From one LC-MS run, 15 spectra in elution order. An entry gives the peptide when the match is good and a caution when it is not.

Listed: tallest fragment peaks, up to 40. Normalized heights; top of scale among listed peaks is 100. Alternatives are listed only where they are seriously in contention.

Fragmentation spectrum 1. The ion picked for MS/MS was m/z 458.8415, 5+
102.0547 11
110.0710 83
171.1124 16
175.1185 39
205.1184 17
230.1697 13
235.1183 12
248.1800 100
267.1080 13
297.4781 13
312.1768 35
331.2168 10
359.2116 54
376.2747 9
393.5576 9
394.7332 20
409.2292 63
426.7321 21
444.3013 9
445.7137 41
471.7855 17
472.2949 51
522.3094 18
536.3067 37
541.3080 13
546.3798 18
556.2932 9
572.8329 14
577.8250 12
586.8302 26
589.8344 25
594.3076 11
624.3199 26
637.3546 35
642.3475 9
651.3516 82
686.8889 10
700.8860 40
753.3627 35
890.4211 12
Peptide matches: unidentified

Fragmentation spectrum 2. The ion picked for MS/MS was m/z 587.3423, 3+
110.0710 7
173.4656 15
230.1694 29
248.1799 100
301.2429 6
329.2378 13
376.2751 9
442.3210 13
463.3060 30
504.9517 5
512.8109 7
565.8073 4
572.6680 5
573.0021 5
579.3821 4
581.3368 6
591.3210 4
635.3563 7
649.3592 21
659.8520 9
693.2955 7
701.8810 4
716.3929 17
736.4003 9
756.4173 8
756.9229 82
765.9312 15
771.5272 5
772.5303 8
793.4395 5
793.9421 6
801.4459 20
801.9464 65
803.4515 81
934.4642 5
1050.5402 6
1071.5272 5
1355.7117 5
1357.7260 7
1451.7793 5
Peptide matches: unidentified

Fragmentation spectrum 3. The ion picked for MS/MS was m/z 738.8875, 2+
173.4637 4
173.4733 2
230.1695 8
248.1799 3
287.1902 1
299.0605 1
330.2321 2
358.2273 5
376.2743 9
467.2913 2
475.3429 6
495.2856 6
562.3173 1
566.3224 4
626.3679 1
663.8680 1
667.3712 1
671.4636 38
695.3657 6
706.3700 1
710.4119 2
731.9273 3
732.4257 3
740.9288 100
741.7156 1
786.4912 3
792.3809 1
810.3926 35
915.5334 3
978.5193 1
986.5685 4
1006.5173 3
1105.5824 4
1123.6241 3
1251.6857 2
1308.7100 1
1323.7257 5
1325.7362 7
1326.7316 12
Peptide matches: no peptide assigned

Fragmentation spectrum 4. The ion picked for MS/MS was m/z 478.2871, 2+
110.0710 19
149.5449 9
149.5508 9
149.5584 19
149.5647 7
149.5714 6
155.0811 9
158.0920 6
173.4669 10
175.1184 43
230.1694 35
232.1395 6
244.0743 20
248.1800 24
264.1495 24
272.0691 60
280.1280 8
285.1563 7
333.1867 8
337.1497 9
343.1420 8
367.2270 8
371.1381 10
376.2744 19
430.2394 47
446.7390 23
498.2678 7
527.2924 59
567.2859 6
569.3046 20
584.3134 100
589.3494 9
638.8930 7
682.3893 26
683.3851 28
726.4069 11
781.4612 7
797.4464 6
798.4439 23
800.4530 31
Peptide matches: unassigned

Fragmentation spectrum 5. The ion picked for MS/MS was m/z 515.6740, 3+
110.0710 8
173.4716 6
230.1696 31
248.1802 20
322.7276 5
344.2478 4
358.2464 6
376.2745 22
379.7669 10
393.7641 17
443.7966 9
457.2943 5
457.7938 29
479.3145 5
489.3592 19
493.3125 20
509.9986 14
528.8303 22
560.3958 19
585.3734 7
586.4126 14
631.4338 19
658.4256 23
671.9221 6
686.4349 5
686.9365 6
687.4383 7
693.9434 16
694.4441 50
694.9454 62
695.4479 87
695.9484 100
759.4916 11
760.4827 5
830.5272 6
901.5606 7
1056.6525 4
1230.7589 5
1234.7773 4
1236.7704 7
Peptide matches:
1) (tmt)-AQQK(tmt)ALAK(tmt) | doubtful
2) (tmt)-AQQK(tmt)AALK(tmt) | doubtful
Ions assigned (top candidate): y1 at 376.2745, y3 at 560.3958, y4 at 631.4338, b4++ at 457.7938, b5++ at 493.3125, b7++ at 585.3734, prec-NH3+++ at 509.9986, tag ion at 230.1696

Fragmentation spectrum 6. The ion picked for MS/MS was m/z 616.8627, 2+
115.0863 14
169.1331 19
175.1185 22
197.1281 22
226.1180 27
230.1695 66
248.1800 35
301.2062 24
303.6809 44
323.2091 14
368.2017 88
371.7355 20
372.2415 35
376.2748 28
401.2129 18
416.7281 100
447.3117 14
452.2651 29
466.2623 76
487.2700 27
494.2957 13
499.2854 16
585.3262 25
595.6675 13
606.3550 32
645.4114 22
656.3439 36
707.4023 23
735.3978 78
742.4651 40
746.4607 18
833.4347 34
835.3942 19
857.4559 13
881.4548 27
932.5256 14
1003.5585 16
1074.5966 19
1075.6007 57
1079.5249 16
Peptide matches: none found

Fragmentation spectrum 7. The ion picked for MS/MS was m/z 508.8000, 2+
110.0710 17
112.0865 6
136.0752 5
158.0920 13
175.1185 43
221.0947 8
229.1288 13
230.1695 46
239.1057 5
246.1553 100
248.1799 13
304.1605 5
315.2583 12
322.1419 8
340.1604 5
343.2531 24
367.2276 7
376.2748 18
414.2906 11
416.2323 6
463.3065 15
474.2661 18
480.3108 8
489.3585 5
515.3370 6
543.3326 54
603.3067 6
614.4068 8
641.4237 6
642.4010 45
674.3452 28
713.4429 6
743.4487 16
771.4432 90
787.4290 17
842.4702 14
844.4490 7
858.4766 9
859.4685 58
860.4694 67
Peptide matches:
1) (tmt)-LAEVEAR | fairly confident
Error: -1.0 ppm
From protein: Protein CASP (CTHT_0067910, G0SGX5)
Ions assigned: y1 at 175.1185, y2 at 246.1553, y4 at 474.2661, y5 at 603.3067, y6 at 674.3452, b1 at 343.2531, b2 at 414.2906, b3 at 543.3326, b4 at 642.4010, b5 at 771.4432, y1-NH3 at 158.0920, y2-NH3 at 229.1288, a1 at 315.2583, a3 at 515.3370, a4 at 614.4068, a5 at 743.4487, imm. R-NH3 at 112.0865, tag ion at 230.1695

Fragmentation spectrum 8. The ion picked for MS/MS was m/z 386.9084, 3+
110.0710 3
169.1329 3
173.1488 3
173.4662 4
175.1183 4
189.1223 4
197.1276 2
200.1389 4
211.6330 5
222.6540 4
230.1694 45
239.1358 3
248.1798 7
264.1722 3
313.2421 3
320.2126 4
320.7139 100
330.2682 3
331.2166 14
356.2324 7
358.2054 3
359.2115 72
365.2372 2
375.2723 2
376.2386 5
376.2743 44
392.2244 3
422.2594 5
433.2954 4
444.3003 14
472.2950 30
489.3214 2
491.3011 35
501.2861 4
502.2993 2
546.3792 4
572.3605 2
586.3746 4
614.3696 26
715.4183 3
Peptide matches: no peptide assigned

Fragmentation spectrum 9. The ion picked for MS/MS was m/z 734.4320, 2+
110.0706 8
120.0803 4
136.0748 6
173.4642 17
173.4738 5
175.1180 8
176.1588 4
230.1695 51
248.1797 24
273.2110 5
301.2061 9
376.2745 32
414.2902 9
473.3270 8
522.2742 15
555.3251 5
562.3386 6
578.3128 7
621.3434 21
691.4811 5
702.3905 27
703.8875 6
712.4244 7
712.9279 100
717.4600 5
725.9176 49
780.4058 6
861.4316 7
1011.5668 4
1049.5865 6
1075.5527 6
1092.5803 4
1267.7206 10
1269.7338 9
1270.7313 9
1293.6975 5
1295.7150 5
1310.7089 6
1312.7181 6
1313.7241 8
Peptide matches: unassigned

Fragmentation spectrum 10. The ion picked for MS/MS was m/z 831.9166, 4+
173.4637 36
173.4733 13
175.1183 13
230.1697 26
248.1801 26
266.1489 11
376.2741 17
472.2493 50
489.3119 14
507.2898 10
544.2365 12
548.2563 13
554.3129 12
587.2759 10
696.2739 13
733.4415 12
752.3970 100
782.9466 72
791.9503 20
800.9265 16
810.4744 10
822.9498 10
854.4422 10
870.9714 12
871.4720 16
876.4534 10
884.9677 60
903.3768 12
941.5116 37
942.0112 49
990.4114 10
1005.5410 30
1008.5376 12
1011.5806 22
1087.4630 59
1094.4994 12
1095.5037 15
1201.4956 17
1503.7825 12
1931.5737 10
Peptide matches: no peptide assigned

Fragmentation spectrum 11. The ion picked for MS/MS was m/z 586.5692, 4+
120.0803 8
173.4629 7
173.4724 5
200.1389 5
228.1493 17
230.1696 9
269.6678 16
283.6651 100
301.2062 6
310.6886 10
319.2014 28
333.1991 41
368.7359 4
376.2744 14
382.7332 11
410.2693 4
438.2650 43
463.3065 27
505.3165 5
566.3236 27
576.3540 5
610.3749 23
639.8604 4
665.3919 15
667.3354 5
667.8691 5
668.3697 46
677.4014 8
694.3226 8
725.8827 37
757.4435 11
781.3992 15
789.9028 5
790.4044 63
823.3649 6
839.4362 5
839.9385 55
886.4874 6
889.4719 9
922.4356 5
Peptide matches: unidentified

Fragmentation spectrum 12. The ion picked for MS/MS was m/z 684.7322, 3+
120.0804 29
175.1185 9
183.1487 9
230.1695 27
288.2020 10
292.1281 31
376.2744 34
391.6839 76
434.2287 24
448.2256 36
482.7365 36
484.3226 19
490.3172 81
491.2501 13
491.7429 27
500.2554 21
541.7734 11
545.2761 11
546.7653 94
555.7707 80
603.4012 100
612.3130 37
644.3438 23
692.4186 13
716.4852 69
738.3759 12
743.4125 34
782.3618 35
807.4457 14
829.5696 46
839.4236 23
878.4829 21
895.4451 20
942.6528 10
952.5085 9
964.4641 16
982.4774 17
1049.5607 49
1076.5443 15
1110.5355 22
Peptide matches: no reliable match

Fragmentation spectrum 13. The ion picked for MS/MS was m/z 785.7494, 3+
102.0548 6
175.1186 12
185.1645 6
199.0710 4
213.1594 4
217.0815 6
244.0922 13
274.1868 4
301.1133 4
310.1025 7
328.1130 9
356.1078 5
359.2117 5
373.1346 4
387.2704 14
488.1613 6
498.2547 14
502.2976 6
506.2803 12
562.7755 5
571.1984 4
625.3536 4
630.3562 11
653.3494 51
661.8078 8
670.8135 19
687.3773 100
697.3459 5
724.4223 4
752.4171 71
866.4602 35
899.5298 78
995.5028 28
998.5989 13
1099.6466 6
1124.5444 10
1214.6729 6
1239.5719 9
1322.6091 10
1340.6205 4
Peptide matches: no peptide assigned

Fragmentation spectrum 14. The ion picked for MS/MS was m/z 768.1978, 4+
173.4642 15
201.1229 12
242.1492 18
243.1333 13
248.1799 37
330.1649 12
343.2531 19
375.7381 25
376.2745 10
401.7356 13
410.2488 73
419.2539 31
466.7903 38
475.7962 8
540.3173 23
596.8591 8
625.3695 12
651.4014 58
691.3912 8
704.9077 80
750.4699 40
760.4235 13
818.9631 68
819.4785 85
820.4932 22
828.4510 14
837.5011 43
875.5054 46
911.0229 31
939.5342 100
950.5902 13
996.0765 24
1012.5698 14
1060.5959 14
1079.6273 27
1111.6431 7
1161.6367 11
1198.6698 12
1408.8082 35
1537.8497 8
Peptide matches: no confident match

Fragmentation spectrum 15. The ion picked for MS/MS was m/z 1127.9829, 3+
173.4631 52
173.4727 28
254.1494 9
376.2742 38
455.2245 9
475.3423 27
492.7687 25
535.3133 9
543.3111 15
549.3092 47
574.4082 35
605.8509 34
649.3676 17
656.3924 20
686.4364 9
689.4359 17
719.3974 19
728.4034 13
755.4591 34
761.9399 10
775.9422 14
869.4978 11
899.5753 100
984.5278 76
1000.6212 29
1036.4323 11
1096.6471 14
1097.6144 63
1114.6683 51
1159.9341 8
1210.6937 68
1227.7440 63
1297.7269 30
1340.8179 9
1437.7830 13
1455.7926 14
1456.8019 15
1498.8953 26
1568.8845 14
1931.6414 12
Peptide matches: not identified

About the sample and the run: Species: Thermochaetoides thermophila. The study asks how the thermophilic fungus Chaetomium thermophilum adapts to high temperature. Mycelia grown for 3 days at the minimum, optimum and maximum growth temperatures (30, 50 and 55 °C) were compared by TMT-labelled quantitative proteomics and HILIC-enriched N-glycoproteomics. The sample: strain: CGMCC 3.17990; material: mycelium; medium: CCM medium; time: 3 days growth; temperature: 30, 50 and 55 °C mixed in one TMT set; fraction: 7. Digest: trypsin. Precursors were fragmented using HCD; instrument: Q Exactive Plus.